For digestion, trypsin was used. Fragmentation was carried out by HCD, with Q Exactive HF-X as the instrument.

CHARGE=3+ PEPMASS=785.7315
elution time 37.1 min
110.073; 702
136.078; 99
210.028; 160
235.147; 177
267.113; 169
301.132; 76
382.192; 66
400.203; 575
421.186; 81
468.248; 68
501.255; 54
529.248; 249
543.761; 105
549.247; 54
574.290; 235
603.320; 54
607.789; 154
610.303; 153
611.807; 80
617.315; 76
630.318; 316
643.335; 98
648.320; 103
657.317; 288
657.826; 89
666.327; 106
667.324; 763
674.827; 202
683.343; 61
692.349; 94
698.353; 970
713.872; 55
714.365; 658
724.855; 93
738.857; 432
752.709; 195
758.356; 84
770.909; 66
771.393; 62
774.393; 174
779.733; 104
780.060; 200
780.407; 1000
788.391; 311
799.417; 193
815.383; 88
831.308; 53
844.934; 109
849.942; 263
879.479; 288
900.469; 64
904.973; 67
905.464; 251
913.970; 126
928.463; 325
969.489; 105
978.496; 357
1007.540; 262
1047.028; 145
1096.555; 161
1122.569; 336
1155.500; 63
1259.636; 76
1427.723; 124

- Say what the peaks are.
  [(610.303, "y6"), (667.324, "y7"), (780.407, "y8"), (879.479, "y9"), (1007.540, "y10"), (1122.569, "y11"), (1259.636, "y12"), (630.318, "y12 2+"), (1427.723, "y14"), (714.365, "y14 2+"), (770.909, "y15 2+"), (799.417, "y16 2+"), (849.942, "y17 2+"), (913.970, "y18 2+"), (978.496, "y19 2+"), (1047.028, "y20 2+"), (698.353, "y20 3+"), (752.709, "y21 3+"), (400.203, "b3"), (529.248, "b4"), (758.356, "b6"), (815.383, "b7"), (928.463, "b8"), (1096.555, "b10"), (617.315, "b11 2+"), (674.827, "b12 2+"), (738.857, "b13 2+"), (788.391, "b14 2+"), (844.934, "b15 2+"), (904.973, "y18-H2O 2+"), (905.464, "y18-NH3 2+"), (969.489, "y19-H2O 2+"), (382.192, "b3-H2O"), (235.147, "a2"), (501.255, "a4"), (900.469, "a8"), (779.733, "precursor-H2O 3+"), (780.060, "precursor-NH3 3+"), (267.113, "internal HE"), (301.132, "internal YH"), (421.186, "internal PAHD"), (549.247, "internal PAHDQ"), (648.320, "internal PAHDQV"), (110.073, "immonium H"), (136.078, "immonium Y")]

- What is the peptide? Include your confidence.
  1. VYHEQTGLPAHDQVIGGGTYGR: near certain